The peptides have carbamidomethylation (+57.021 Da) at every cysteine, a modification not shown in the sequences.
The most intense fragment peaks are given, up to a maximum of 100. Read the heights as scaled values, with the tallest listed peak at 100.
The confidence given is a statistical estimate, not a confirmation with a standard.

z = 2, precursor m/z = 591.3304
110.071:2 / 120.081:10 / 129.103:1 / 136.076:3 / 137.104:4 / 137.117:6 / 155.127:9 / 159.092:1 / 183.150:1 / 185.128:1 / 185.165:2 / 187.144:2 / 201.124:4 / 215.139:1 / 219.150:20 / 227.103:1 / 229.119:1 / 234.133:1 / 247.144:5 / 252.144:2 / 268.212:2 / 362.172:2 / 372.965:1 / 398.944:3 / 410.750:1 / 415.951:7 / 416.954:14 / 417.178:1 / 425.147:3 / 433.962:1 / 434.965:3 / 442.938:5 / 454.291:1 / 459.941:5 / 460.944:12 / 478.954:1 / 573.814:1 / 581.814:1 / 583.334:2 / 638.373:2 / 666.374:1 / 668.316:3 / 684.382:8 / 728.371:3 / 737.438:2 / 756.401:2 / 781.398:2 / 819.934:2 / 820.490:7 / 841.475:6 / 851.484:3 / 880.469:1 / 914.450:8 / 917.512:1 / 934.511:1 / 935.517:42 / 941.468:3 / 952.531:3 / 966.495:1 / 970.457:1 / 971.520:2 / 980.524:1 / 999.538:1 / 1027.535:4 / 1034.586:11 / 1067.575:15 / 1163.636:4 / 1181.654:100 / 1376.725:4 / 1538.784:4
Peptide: FVDK(+8)TEWIK(+8)
Certainty: confident
Other possibilities: none close
Modifications: a heavy SILAC label on K4 and a heavy SILAC label on K9; Molecular formula: C44[13C]12H84N8[15N]4O15; Theoretical neutral mass: 1180.6463 Da; Explained intensity: 63%; From protein: Proteasome adapter and scaffold protein ECM29 (ECPAS, Q5VYK3); Protein positions: 691-699; Species: Homo sapiens; Precursor neutral mass: 1180.646 Da; Order not fixed by the main ion series: none
Ions assigned:
- y1, 155.127
- y2, 268.212
- y3, 454.291
- y4, 583.334
- y5, 684.382
- y6, 820.490
- y6 2+, 410.750
- y7, 935.517
- y8, 1034.586
- b2, 247.144
- b3, 362.172
- b6, 728.371
- b7, 914.450
- b8, 1027.535
- y1-H2O, 137.117
- y5-H2O, 666.374
- y7-H2O, 917.512
- a2, 219.150
- a8, 999.538
- parent, 1181.654
- internal-TEW, 417.178
- imm. F, 120.081
- imm. W, 159.092

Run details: Sample from Homo sapiens. Sample details: strain: Jurkat T cells with heavy-labelled Raji B cells; material: PD-1-OST affinity-purified complexes from cell lysate; extract: Strep-Tactin affinity purification. Proteins were digested with trypsin. Data acquired on Orbitrap Fusion Lumos. Charge deconvolution was applied to those fragments whose charge was readable.